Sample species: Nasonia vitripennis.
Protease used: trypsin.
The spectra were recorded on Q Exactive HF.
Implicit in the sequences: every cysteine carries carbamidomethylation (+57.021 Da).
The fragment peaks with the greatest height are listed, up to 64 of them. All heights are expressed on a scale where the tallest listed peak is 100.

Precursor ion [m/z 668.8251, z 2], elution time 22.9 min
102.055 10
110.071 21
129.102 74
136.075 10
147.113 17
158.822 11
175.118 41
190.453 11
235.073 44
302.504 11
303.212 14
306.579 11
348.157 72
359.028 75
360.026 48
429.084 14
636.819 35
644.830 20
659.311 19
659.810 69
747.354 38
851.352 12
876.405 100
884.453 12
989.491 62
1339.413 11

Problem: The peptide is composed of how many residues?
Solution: 11 residues long.

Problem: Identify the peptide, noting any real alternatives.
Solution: M(+15.99)SLIEEEGEKR
Estimated confidence: very high
Not ruled out: none close

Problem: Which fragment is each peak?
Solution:
mz,ion
102.055,Imm-E
175.118,y1
235.073,b2
303.212,y2
348.157,b3
636.819,p-CH4SO++
659.810,p-H2O++
747.354,y6
876.405,y7
989.491,y8

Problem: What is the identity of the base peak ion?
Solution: mz=876.405; ion=y7; description=the last 7 residues (EEEGEKR), charge 1+